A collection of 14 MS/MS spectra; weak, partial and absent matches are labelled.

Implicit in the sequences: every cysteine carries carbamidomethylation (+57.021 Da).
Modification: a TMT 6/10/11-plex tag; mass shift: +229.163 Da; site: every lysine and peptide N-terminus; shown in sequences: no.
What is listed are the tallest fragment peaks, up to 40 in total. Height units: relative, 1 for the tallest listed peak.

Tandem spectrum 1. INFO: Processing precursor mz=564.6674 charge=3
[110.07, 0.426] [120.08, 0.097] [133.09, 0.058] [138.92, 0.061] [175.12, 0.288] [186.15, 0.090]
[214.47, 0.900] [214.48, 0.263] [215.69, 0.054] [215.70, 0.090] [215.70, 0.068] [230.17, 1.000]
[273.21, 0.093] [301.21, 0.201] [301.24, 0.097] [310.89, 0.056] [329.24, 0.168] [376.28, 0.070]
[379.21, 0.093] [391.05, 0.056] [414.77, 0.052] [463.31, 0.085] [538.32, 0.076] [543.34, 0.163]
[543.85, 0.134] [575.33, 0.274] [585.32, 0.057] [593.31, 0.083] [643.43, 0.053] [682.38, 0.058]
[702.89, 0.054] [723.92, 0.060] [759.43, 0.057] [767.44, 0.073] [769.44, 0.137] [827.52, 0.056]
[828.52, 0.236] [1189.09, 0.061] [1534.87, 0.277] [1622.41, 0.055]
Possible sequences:
* VVDSVKVCTAR: high
Intensity explained: 36%; Measured neutral mass: 1690.980 Da
Labelled peaks:
ion	m/z
y1	175.12
whole tag	230.17
a1	301.24
b1	329.24
b3	543.34
b6^2	543.85
y8^2	575.33
int(SVKV)	643.43
y10^2	682.38
b9^2	723.92

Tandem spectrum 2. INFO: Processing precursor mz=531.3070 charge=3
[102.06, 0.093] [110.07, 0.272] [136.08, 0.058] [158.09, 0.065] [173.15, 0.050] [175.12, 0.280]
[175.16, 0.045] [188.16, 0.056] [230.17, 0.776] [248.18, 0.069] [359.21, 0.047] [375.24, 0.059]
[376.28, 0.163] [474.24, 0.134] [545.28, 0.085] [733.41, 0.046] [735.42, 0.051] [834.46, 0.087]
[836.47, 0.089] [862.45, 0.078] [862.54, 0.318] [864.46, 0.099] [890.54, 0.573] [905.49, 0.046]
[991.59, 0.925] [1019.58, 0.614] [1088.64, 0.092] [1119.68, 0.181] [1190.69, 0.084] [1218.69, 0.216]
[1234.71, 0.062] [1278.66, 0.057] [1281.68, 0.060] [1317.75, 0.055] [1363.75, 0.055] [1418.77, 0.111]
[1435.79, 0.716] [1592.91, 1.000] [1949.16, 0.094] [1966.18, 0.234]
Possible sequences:
* EDAVSKEVTR: fairly high
Intensity explained: 20%; Measured neutral mass: 1590.899 Da
Labelled peaks:
ion	m/z
imm(E)	102.06
y1-NH3	158.09
y1	175.12
whole tag	230.17
b1	359.21
y3	375.24
b2	474.24
b3	545.28
b6	1088.64

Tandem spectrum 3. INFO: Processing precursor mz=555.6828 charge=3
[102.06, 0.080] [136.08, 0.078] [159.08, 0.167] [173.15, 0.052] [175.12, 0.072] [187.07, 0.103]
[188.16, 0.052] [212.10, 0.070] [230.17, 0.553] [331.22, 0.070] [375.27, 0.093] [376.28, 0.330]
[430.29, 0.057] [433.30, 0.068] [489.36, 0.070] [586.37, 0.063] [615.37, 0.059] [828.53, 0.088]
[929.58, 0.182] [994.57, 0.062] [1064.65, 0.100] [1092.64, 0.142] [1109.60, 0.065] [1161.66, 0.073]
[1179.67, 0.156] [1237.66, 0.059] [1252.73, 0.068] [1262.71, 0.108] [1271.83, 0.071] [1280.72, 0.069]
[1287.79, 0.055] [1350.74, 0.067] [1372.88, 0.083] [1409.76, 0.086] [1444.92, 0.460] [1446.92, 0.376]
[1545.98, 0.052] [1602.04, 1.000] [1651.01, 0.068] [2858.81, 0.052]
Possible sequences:
* TVANM[+15.9949]IKGK: fairly high
Intensity explained: 20%; Measured neutral mass: 1664.027 Da
Labelled peaks:
ion	m/z
whole tag	230.17
b1	331.22
y1	376.28
b2	430.29
y2	433.30
b4	615.37

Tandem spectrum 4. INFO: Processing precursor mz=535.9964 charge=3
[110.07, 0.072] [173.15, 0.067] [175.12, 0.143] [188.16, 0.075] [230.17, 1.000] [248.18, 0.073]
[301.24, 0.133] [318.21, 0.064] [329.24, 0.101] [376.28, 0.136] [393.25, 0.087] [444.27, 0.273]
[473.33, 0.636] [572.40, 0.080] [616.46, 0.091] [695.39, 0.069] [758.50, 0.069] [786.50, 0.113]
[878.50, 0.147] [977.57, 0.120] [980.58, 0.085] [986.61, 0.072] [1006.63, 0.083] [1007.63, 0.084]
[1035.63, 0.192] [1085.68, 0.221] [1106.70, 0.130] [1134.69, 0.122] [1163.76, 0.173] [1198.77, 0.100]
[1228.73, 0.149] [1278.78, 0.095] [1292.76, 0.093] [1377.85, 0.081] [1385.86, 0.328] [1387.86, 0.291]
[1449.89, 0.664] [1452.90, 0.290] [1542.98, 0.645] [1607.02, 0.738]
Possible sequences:
* M[+15.9949]KDSLVLLGR: low
Measured neutral mass: 1604.967 Da
Labelled peaks:
ion	m/z
y1	175.12
whole tag	230.17

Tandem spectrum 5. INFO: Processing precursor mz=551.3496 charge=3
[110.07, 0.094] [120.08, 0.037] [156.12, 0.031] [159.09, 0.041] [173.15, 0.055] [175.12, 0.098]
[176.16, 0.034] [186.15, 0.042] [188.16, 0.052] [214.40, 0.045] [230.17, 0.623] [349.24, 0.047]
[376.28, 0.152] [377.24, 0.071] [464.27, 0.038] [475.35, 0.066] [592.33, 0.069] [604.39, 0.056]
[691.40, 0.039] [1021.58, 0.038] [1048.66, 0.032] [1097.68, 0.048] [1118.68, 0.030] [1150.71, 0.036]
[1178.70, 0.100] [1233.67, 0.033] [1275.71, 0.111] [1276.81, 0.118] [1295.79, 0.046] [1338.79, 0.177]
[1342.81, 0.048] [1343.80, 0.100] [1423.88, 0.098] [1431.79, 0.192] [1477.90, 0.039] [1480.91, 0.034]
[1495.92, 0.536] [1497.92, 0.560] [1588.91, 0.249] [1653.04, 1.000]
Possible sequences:
* FSQVKEVK: fairly high
Intensity explained: 23%; Measured neutral mass: 1651.027 Da
Labelled peaks:
ion	m/z
imm(F)	120.08
whole tag	230.17
a1	349.24
y1	376.28
b1	377.24
b2	464.27
y2	475.35
b3	592.33
y3	604.39
b4	691.40
b5	1048.66

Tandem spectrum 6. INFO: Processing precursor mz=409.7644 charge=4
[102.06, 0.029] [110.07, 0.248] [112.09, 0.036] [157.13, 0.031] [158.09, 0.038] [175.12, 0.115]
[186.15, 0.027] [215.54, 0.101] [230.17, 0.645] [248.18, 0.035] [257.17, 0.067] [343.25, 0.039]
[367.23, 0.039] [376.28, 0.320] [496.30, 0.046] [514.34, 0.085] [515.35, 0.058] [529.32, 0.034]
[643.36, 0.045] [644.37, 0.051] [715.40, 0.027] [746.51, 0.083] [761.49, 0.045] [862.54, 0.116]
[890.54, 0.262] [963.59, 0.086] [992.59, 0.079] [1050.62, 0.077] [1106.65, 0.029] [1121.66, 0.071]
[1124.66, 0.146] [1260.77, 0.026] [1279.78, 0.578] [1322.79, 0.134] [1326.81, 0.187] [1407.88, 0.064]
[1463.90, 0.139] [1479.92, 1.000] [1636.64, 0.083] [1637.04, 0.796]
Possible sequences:
* KSSETLRK: fairly high
Intensity explained: 27%; Measured neutral mass: 1635.028 Da
Labelled peaks:
ion	m/z
imm(E)	102.06
imm(R-NH3)	112.09
whole tag	230.17
y1	376.28
b5^2	496.30
y2-NH3	515.35
y4	746.51
b3	761.49
a4	862.54
b4	890.54
b7	1260.77

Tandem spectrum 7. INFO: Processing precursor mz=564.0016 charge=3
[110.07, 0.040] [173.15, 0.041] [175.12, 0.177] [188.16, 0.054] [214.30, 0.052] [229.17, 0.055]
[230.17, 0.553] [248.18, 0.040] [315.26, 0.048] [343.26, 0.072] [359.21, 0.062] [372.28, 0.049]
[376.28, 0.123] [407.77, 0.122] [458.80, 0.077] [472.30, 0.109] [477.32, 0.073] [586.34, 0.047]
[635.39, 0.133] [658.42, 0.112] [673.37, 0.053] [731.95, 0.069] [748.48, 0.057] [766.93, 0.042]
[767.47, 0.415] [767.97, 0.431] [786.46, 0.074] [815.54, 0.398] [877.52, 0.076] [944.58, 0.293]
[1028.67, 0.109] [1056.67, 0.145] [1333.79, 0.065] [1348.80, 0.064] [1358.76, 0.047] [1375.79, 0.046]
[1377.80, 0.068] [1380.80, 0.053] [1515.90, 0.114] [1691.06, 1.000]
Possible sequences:
* EINSLSGKLDR: fairly high
Intensity explained: 19%; Measured neutral mass: 1688.983 Da
Labelled peaks:
ion	m/z
y1	175.12
whole tag	230.17
b1	359.21
b2	472.30
b3	586.34
b4	673.37
b5	786.46

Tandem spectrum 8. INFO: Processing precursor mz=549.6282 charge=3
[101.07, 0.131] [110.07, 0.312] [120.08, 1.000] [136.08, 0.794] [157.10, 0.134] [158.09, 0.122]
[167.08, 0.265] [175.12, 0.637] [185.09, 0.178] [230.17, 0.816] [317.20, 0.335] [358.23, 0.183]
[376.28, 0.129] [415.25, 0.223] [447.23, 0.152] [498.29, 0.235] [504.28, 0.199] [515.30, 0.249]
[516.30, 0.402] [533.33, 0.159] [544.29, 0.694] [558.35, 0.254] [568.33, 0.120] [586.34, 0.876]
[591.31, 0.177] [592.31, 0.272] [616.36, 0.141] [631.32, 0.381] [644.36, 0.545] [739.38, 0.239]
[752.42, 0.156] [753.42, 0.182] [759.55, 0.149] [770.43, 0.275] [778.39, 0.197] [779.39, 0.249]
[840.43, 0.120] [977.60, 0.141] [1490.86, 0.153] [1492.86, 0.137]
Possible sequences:
* SPTAPSVFSPTGNR: high
Intensity explained: 56%; Measured neutral mass: 1645.863 Da
Labelled peaks:
ion	m/z
imm(F)	120.08
int(PS-CO)	157.10
y1-NH3	158.09
int(PS-H2O)	167.08
y1	175.12
int(PS)	185.09
whole tag	230.17
b1	317.20
y4	447.23
b3	515.30
y5	544.29
a4	558.35
b4-H2O	568.33
b4	586.34
y6	631.32
b6-H2O	752.42
b6	770.43
y7	778.39

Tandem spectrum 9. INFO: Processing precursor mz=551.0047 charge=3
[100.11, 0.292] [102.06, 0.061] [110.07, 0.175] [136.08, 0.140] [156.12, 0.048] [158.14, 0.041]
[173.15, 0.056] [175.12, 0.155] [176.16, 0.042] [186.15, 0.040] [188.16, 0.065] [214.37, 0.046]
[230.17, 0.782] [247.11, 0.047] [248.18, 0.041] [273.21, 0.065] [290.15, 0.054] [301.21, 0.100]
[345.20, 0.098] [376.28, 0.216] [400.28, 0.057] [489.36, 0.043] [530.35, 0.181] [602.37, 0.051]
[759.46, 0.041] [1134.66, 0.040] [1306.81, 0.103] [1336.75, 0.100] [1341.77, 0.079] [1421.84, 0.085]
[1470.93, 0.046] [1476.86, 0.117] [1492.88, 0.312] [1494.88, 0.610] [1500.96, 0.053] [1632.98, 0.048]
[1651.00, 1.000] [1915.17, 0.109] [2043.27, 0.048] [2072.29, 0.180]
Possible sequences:
* DASSKNTLK: fairly high
Intensity explained: 38%; Measured neutral mass: 1649.992 Da
Labelled peaks:
ion	m/z
whole tag	230.17
b1	345.20
y1	376.28
y2	489.36
y8	1306.81
precursor	1651.00

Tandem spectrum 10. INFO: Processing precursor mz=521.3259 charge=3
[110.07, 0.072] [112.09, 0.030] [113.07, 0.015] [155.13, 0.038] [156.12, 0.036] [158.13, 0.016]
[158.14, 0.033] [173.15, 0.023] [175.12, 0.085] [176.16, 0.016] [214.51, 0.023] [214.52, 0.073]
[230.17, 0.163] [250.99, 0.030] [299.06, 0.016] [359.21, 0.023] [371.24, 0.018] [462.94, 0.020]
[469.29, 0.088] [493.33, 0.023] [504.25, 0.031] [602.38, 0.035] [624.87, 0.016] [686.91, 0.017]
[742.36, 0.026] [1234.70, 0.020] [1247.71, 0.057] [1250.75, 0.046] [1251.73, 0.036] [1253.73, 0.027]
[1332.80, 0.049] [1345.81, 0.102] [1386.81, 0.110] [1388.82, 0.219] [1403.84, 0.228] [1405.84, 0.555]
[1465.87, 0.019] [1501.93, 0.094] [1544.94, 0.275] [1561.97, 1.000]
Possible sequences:
* EAKEKNR: low
Measured neutral mass: 1560.956 Da
Labelled peaks:
ion	m/z
imm(R-NH3)	112.09
y1	175.12
whole tag	230.17
b1	359.21
y6^2	602.38
precursor	1561.97

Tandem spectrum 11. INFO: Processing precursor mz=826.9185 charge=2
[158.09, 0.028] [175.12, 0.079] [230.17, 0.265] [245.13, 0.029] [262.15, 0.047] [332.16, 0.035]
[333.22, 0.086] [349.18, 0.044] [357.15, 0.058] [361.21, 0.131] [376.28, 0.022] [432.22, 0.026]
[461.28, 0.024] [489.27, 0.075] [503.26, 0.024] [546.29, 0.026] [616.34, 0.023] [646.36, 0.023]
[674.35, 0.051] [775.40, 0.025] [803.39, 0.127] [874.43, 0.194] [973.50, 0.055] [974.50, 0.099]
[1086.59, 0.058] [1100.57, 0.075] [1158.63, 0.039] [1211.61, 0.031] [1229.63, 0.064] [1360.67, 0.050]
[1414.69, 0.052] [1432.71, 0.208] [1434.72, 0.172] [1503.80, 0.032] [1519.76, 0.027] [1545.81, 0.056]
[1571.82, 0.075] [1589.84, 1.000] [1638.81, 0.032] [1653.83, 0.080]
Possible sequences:
* MQGQEAVLAM[+15.9949]SSR: high
Intensity explained: 43%; Measured neutral mass: 1651.822 Da
Labelled peaks:
ion	m/z
y1-NH3	158.09
y1	175.12
whole tag	230.17
y2-NH3	245.13
y2	262.15
y3-NH3	332.16
a1	333.22
y3	349.18
b1	361.21
y4-CH4SO	432.22
a2	461.28
b2	489.27
y5-CH4SO	503.26
b3	546.29
y6-CH4SO	616.34
a4	646.36
b4	674.35
a5	775.40
b5	803.39
b6	874.43
b7	973.50
b8	1086.59
y11-CH4SO	1100.57

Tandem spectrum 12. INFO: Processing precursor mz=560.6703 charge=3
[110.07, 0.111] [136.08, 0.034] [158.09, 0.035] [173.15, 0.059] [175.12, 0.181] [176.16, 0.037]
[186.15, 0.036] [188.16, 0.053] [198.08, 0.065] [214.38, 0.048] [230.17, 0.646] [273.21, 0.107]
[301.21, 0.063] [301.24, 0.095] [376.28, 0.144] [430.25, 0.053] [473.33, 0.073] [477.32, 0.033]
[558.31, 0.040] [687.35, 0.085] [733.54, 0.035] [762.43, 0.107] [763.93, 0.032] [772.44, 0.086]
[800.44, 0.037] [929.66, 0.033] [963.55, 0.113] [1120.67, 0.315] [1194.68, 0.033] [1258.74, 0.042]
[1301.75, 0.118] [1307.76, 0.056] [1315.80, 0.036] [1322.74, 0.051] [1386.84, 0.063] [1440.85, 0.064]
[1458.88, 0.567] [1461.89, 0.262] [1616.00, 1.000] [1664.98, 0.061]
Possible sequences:
* AEQEIM[+15.9949]KK: fairly high
Intensity explained: 27%; Measured neutral mass: 1678.989 Da
Labelled peaks:
ion	m/z
whole tag	230.17
a1	273.21
b1	301.21
y1	376.28
b2	430.25
b3	558.31
b4	687.35
y2	733.54
a5	772.44
b5	800.44
y4-CH4SO	929.66
y7-CH4SO	1315.80

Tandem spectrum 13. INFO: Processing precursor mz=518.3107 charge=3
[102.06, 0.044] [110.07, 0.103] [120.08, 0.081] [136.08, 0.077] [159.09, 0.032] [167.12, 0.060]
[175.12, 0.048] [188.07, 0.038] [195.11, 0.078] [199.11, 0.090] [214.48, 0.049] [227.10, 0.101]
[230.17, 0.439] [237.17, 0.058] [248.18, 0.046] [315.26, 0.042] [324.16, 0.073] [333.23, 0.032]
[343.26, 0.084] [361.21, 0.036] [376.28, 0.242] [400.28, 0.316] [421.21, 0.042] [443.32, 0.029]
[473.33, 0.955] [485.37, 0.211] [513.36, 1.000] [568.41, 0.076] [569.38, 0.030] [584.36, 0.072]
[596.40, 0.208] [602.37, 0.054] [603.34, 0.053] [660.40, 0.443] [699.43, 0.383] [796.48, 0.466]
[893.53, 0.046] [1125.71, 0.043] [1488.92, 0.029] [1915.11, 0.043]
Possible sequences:
* LGLM[+15.9949]PPPEPK: high
Intensity explained: 87%; Measured neutral mass: 1551.910 Da
Labelled peaks:
ion	m/z
imm(E)	102.06
int(PP-CO)	167.12
int(PP)	195.11
int(PE-CO)	199.11
int(PE)	227.10
whole tag	230.17
y2^2	237.17
a1	315.26
int(PPE)	324.16
b1	343.26
y1	376.28
b2	400.28
int(PPPE)	421.21
y2	473.33
a3	485.37
b3	513.36
y3-H2O	584.36
b4-CH4SO	596.40
y3	602.37
b4	660.40
y4	699.43
y5	796.48
y6	893.53

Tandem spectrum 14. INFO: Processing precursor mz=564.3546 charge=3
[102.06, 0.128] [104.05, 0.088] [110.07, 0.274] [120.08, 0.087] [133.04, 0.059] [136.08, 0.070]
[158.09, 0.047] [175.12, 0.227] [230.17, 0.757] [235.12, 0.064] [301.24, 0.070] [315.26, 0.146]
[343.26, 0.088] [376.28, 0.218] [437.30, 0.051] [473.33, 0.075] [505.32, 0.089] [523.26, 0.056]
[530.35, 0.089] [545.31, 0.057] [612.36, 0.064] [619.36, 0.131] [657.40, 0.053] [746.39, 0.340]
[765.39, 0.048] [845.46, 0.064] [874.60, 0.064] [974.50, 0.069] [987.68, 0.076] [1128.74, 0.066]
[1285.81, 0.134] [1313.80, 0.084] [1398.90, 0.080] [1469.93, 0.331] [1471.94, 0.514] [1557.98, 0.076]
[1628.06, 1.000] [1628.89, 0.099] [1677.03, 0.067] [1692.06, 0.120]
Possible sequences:
* IGSGKLM[+15.9949]GPK: fairly high
Intensity explained: 23%; Measured neutral mass: 1690.042 Da
Labelled peaks:
ion	m/z
imm(M)	104.05
whole tag	230.17
a1	315.26
b1	343.26
y1	376.28
y2	473.33
y3	530.35

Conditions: This sample is of Homo sapiens origin. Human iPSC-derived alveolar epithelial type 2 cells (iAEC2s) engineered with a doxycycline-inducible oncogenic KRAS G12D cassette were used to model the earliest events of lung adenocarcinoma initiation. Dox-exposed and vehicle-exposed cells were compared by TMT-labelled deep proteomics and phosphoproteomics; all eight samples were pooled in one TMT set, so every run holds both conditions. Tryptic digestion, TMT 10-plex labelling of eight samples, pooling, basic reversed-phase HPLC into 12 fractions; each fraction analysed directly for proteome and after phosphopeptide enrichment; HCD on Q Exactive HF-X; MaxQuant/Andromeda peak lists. The protease here was trypsin. Acquisition was done on Q Exactive HF-X. Charge deconvolution was applied to those fragments whose charge was readable.